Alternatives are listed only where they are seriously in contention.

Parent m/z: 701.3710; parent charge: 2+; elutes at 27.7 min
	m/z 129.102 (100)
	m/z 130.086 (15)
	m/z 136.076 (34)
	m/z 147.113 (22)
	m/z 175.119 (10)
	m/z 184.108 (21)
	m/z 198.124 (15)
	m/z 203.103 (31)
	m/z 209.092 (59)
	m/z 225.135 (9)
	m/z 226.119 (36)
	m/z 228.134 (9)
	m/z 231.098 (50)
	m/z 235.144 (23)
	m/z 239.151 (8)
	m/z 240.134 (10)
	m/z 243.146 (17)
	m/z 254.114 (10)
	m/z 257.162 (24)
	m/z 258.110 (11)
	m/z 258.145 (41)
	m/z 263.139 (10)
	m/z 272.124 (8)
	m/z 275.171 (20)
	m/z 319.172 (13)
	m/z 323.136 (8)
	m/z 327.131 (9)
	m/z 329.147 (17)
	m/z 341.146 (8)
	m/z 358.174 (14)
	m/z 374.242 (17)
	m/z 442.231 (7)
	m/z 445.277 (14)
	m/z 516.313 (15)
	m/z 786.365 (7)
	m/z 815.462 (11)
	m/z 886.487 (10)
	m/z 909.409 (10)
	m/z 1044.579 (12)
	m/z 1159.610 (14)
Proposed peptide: NKDGTAIGEAAVQK (prob. 99%)
Elemental formula: C58H100N18O22 | Theoretical neutral mass: 1400.7260 Da | Error: +1.1 ppm | Intensity explained: 57% | Measured neutral mass: 1400.727 Da | Stretches of unproven order: N1-K2, G4-T5, I7-E9
Matched peaks: y1-18 at 129.102; y1-17 at 130.086; y1 at 147.113; b2-18 at 225.135; b2-17 at 226.119; b2 at 243.146; int EAA-18 at 254.114; y2-18 at 257.162; int GEA at 258.110; y2-17 at 258.145; int EAA at 272.124; y2 at 275.171; int GEAA at 329.147; b3-17 at 341.146; b3 at 358.174; y3 at 374.242; y4 at 445.277; y5 at 516.313; y8 at 815.462; y9 at 886.487; y11 at 1044.579; y12 at 1159.610

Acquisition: Source species: Treponema denticola ATCC 35405. SDS-PAGE for 6 min, in-gel trypsin digestion, Orbitrap (Q Exactive) LC-MS/MS, label-free quantification with MaxQuant. The sample: strain: ATCC 35405. Digest: trypsin. Instrument used: Q Exactive. Fragmentation used: HCD.